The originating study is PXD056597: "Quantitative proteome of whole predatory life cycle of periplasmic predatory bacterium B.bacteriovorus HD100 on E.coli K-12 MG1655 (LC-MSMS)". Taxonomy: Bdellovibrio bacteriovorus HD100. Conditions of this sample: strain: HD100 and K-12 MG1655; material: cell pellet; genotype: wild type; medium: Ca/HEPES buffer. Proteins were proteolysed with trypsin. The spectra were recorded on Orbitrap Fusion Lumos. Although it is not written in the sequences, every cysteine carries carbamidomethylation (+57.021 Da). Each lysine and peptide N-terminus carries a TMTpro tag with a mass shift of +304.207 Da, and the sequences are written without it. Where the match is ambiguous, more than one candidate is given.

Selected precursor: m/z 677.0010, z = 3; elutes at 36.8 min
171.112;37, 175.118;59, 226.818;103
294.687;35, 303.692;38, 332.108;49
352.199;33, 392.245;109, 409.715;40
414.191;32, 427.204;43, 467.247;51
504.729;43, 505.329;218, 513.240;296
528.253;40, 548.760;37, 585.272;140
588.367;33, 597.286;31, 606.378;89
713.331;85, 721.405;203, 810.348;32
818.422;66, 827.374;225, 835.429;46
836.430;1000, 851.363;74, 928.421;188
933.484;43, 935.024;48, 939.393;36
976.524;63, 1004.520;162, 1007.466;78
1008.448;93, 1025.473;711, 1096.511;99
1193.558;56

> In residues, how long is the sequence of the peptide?
16 residues in total.

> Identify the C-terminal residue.
R = arginine.

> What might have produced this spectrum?
SLTDDPAPTNQGTHDR
Probability correct: 99%
Alternative assignments: none in contention

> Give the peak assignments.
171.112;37 [?], 175.118;59 [y(1)], 226.818;103 [?]
294.687;35 [?], 303.692;38 [?], 332.108;49 [TDD internal]
352.199;33 [?], 392.245;109 [b(1)], 409.715;40 [?]
414.191;32 [y(7)^2+], 427.204;43 [y(3)], 467.247;51 [?]
504.729;43 [y(9)-17^2+], 505.329;218 [b(2)], 513.240;296 [y(9)^2+]
528.253;40 [y(4)], 548.760;37 [y(10)^2+], 585.272;140 [y(5)]
588.367;33 [b(3)-18], 597.286;31 [y(11)^2+], 606.378;89 [b(3)]
713.331;85 [y(6)], 721.405;203 [b(4)], 810.348;32 [y(7)-17]
818.422;66 [b(5)-18], 827.374;225 [y(7)], 835.429;46 [?]
836.430;1000 [b(5)], 851.363;74 [?], 928.421;188 [y(8)]
933.484;43 [b(6)], 935.024;48 [?], 939.393;36 [?]
976.524;63 [a(7)], 1004.520;162 [b(7)], 1007.466;78 [y(9)-18]
1008.448;93 [y(9)-17], 1025.473;711 [y(9)], 1096.511;99 [y(10)]
1193.558;56 [y(11)]

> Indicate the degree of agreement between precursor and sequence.
The computed m/z is 677.0017; the error is therefore -1.0 ppm.